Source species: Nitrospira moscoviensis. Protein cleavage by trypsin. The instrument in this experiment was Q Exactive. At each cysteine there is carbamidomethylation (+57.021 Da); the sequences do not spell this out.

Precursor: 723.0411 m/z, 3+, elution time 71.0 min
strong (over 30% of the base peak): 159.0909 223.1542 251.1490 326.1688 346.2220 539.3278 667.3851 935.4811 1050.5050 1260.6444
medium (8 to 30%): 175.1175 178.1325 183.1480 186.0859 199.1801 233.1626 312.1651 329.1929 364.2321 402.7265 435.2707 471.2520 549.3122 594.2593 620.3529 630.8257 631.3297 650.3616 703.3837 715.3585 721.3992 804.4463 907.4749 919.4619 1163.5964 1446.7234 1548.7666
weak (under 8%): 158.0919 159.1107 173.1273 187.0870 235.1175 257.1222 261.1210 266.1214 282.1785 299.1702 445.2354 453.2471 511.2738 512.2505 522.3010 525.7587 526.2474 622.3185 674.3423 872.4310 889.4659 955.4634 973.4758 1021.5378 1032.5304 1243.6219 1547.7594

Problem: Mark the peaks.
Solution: 175.1175 = y(1) | 329.1929 = y(3) | 539.3278 = y(5) | 667.3851 = y(6) | 804.4463 = y(7) | 402.7265 = y(7)++ | 935.4811 = y(8) | 1050.5050 = y(9) | 525.7587 = y(9)++ | 1163.5964 = y(10) | 1260.6444 = y(11) | 630.8257 = y(11)++ | 1446.7234 = y(12) | 1547.7594 = y(13) | 251.1490 = b(2) | 364.2321 = b(3) | 435.2707 = b(4) | 549.3122 = b(5) | 620.3529 = b(6) | 721.3992 = b(7) | 907.4749 = b(8) | 158.0919 = y(1)-NH3 | 312.1651 = y(3)-NH3 | 522.3010 = y(5)-NH3 | 650.3616 = y(6)-NH3 | 1243.6219 = y(11)-NH3 | 622.3185 = y(11)-NH3++ | 715.3585 = y(12)-NH3++ | 346.2220 = b(3)-H2O | 703.3837 = b(7)-H2O | 889.4659 = b(8)-H2O | 445.2354 = b(8)-H2O++ | 223.1542 = a(2) | 186.0859 = internal AN | 257.1222 = internal ANA | 266.1214 = internal HQ | 299.1702 = internal LAN | 326.1688 = internal PLD | 512.2505 = internal WPLD | 159.0909 = imm W | 631.3297 = y(11)++ isotope | 1548.7666 = y(13) isotope

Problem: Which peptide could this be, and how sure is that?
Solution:
- HLLANATWPLDMHQPLGPR (almost certain, 99%)

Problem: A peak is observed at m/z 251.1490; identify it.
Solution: The peak at m/z 251.1490 is the ion b(2), which here means the first 2 residues (HL), charge 1+.

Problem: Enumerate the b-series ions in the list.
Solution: b2, b3, b4, b5, b6, b7 and b8.